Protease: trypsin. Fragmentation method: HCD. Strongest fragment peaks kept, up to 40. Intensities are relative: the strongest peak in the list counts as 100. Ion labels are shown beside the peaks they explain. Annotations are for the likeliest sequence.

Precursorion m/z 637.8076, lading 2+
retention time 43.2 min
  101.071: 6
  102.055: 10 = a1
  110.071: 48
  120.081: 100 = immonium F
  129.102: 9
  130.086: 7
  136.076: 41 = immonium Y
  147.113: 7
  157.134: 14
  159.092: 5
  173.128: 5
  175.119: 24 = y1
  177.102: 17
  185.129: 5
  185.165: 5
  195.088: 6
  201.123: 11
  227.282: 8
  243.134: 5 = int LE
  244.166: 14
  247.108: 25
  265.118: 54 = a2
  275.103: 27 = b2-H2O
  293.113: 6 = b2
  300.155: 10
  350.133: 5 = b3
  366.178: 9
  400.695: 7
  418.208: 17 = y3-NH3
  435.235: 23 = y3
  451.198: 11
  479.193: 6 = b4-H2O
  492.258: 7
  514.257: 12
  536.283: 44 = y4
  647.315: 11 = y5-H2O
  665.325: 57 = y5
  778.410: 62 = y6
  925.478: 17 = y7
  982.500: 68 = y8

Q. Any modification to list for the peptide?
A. No modifications to list.

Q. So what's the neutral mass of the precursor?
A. 1273.601 Da, the result of (m/z minus 1.00728) times 2.

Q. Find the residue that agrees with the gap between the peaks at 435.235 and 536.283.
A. The peaks are 101.048 apart, matching threonine (T) with residue mass 101.048.

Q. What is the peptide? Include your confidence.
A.
- EYGFLETPYR	99%

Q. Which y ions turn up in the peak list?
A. y1, y3, y4, y5, y6, y7 and y8.

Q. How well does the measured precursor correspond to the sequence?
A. A theoretical m/z of 637.8062 puts the error at +2.2 ppm.